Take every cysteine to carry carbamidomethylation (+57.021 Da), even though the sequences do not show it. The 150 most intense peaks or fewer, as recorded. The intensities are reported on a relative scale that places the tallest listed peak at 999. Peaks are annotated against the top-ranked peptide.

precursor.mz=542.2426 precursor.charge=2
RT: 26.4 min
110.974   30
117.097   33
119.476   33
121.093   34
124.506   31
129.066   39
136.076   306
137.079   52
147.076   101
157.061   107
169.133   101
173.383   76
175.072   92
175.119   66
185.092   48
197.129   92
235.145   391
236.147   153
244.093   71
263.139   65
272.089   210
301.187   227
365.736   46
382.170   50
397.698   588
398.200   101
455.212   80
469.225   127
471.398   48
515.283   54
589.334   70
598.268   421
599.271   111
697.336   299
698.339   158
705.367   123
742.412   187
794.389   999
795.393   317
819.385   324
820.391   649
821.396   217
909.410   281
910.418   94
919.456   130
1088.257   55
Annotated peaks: y1 175.119, y3 469.225, y4 598.268, y5 697.336, y6 794.389, y6²⁺ 397.698, y7 909.410, y7²⁺ 455.212, b2 175.072, b2-H2O 157.061, b3-H2O 272.089, a2 147.076, PV-CO internal 169.133, PV internal 197.129, Y immonium 136.076, Y immonium+i 137.079, y6²⁺+i 398.200, y4+i 599.271, y5+i 698.339, y6+i 795.393, y7+i 910.418
Peptide call: SSDPVEMYR
Assignment confidence: 0.99
Competing matches: none close
PTMs: none; Theoretical neutral mass: 1082.4703 Da; Share of listed intensity explained: 60%; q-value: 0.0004; From protein: Glutamyl-tRNA(Gln) amidotransferase subunit A (gatA1, A0A0D8FW34); Location: 415-423

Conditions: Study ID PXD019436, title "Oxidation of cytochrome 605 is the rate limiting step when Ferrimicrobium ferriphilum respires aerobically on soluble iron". Species sampled: Ferrimicrobium acidiphilum DSM 19497. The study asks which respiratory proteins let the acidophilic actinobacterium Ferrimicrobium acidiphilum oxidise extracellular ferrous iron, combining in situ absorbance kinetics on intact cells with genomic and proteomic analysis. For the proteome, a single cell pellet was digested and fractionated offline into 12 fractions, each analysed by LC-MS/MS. Sample conditions: strain: DSM 19497; material: cells. Digest: trypsin. Recorded with HCD fragmentation (instrument: Orbitrap Fusion).